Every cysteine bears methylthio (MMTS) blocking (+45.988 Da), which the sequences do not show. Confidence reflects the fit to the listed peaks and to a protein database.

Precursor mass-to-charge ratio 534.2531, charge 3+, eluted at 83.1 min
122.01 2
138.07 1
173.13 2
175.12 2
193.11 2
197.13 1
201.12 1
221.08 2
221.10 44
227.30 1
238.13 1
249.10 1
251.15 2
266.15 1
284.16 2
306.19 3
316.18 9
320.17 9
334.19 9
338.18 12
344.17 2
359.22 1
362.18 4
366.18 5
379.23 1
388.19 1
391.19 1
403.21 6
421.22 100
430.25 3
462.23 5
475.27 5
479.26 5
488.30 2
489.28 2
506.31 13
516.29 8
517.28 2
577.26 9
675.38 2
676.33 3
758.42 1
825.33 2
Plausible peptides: {"DLHLPVTCVDASER": "99%"}
Modified residues: only the fixed ones
Theoretical neutral mass: 1599.7385 Da
Precursor mass error: -0.7 ppm
Stretches of unproven order: D1-H3, P5-V6, S12-E13
Peaks accounted for: y1 175.12 | a2 201.12 | a3 338.18 | b3 366.18 | y3 391.19 | y4 462.23 | b4 479.26 | y5 577.26 | b6 675.38 | y6 676.33 | b7-H2O 758.42 | y7 825.33

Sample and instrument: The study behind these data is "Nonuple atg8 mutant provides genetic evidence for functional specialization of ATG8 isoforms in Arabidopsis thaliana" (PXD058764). Organism: Arabidopsis thaliana. Enzymatic digestion was performed using trypsin. Recorded with HCD fragmentation (instrument: Orbitrap Exploris 480).